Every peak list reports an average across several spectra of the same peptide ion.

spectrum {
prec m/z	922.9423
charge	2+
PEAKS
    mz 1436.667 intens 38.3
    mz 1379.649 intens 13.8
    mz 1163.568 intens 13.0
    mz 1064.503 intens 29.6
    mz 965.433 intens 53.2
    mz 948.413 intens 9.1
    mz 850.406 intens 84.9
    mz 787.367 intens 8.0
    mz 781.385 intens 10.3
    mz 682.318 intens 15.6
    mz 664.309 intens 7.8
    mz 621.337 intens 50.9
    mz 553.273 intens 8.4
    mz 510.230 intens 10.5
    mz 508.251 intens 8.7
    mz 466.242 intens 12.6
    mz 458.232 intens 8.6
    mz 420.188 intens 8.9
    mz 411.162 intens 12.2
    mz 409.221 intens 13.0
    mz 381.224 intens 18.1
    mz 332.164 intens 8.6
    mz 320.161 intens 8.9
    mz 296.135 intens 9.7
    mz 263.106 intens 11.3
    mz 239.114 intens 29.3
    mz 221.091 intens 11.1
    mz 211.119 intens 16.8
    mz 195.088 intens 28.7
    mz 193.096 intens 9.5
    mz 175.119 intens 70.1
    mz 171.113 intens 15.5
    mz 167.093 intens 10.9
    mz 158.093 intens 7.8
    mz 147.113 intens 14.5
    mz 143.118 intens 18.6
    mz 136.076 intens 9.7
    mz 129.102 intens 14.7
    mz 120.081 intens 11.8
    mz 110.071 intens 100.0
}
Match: GITHGSEVVN(+0.98)GGDLAFDR
Match confidence: high, 99%
Mods: deamidation on N10 | Calculated mass: 1843.8701 Da | Protein match: tRNA-cytidine(32) 2-sulfurtransferase (ttcA, P76055) | Taxon: Escherichia coli | Residues whose order the peaks leave open: G1-I2, G11-D13, A15-D17
Peak assignments: 175.119 [y1], 508.251 [y4], 621.337 [y5], 850.406 [y8], 965.433 [y9], 1064.503 [y10], 1163.568 [y11], 1379.649 [y13], 1436.667 [y14], 787.367 [y15^2+], 171.113 [b2], 409.221 [b4], 466.242 [b5], 553.273 [b6], 682.318 [b7], 781.385 [b8], 158.093 [y1-17], 420.188 [y3-17], 948.413 [y9-17], 664.309 [b7-18], 143.118 [a2], 381.224 [a4], 167.093 [int(HG-28)], 195.088 [int(HG)], 211.119 [int(TH-28)], 239.114 [int(TH)], 263.106 [int(FD)], 296.135 [int(THG)], 411.162 [int(HGSE)], 110.071 [imm H], 120.081 [imm F]

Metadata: The sample material stems from Escherichia coli. Fragmentation: HCD.